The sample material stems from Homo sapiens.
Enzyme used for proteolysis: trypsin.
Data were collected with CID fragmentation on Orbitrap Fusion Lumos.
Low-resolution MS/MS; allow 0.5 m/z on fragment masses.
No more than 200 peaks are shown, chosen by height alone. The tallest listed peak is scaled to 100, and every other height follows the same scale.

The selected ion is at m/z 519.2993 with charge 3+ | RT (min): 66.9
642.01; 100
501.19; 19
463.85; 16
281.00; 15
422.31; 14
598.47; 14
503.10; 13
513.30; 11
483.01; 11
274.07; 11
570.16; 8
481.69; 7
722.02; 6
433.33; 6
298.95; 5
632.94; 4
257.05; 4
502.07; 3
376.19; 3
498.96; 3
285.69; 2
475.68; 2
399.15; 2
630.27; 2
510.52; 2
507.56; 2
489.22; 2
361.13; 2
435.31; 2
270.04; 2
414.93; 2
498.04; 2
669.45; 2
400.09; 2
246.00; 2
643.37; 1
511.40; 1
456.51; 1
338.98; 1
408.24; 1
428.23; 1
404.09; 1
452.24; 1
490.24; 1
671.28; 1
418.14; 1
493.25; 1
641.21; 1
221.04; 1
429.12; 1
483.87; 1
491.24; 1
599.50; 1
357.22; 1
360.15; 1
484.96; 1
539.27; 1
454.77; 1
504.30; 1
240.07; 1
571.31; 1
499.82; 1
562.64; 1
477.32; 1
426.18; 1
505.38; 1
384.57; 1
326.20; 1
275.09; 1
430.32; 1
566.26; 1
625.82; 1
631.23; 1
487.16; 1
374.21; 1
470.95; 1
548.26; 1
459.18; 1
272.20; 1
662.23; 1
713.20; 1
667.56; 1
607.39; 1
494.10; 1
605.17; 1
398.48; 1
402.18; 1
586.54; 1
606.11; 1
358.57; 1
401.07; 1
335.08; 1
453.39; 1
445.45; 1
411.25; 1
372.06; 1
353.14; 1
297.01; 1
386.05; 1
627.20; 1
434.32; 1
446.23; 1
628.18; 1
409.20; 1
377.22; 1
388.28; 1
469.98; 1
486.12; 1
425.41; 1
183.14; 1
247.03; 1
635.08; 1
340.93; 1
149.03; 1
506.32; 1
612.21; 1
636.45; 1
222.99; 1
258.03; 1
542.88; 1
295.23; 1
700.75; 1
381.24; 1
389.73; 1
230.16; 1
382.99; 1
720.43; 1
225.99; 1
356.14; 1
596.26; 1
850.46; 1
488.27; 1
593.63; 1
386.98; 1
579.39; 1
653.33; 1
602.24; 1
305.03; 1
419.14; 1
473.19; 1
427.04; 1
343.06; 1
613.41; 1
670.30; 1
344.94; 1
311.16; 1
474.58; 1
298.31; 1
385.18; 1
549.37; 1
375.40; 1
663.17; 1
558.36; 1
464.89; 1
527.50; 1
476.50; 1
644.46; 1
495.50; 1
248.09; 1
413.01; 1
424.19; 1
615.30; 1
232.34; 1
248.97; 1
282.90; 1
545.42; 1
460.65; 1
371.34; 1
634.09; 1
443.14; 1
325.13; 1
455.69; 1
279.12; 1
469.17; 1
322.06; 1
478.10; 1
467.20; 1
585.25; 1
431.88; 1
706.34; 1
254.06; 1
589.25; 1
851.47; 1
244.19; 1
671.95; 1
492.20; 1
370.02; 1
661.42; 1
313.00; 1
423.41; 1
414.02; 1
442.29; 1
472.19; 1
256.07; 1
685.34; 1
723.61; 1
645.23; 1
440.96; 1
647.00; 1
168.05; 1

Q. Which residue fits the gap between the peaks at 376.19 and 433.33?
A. Gap of 57.14 observed, consistent with residue mass 57.02 for glycine (G).

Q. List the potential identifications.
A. LC(+57.02)SGVLGTVVHGK(+229.16)
Confidence: almost certain

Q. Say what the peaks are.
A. 642.01 = y11++, 463.85 = y7++, 422.31 = y11-H2O+++, 598.47 = y10++, 513.30 = parent-H2O+++, 274.07 = b2+, 570.16 = y3+ or y9++, 481.69 = y12+++, 722.02 = y12++, 433.33 = y2+, 632.94 = y11-H2O++, 376.19 = y1+, 285.69 = y3++, 630.27 = b6+, 631.23 = b6+ iso1, 434.32 = y2+ iso1, 377.22 = y1+ iso1